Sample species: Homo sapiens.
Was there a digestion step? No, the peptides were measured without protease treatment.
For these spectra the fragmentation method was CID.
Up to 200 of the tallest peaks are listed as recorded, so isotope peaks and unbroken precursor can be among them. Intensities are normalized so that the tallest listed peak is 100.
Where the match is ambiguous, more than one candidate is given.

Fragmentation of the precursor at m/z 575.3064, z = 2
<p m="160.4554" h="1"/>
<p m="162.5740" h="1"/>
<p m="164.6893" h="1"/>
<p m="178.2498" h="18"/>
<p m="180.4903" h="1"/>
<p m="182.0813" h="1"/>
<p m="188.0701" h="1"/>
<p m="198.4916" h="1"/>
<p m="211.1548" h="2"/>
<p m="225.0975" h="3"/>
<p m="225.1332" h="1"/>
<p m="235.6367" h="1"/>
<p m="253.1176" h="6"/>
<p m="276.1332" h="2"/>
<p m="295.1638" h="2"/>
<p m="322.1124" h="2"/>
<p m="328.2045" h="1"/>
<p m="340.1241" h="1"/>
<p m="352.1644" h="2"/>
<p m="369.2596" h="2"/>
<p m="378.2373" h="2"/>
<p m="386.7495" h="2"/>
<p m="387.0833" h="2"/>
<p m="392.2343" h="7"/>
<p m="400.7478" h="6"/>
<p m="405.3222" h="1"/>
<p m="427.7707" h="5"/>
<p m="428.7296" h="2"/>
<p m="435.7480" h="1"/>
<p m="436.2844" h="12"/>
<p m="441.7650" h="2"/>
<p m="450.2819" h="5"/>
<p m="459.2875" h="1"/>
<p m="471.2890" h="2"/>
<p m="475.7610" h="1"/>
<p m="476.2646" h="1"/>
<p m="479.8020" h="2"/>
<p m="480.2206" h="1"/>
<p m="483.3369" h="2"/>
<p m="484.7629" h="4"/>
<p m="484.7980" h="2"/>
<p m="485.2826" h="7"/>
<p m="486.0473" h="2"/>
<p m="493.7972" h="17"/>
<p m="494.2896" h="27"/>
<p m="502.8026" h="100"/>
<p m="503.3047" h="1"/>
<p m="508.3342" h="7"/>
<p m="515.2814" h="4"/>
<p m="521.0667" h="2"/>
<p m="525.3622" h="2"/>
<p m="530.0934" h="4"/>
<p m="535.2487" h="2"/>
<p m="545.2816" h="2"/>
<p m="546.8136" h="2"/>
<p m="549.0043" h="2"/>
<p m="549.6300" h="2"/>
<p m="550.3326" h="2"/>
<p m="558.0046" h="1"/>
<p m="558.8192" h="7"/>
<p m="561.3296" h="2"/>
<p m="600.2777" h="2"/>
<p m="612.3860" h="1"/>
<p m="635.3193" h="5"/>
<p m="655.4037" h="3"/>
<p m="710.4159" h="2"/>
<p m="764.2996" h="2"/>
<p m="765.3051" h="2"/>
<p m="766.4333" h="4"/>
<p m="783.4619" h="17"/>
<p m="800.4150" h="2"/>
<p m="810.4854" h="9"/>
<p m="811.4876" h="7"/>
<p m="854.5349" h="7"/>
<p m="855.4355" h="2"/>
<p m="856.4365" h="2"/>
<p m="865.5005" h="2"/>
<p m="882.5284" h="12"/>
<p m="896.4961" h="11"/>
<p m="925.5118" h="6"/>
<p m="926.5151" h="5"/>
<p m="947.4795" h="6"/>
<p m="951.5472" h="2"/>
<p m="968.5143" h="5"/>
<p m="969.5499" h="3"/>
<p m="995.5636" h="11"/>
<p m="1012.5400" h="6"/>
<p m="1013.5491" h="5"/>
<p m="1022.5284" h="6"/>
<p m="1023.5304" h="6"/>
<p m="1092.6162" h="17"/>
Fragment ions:
| m/z | ion |
|---|---|
| 182.0813 | y1+ |
| 295.1638 | y2+ |
| 550.3326 | y4+ |
| 810.4854 | y6+ |
| 925.5118 | y7+ |
| 1012.5400 | y8+ |
| 225.0975 | b2+ |
| 340.1241 | b3+ |
| 600.2777 | b5+ |
| 855.4355 | b7+ |
| 484.7629 | b8++ |
| 322.1124 | b3-H2O+ |
| 475.7610 | b8-H2O++ |
| 476.2646 | b8-H2O++ 13C |
| 811.4876 | y6+ 13C |
| 856.4365 | b7+ 13C |
| 926.5151 | y7+ 13C |
| 1013.5491 | y8+ 13C |
Top hit: HSDFIVRLY, probability 90%
Chemical formula: C54H80N14O14
Precursor mass error: +0.4 ppm
Share of listed intensity explained: 13%
From protein: cGMP-dependent protein kinase 1 (PRKG1, Q13976)
Location: 417-425
Taxon: Homo sapiens
Neutral mass: 1148.598 Da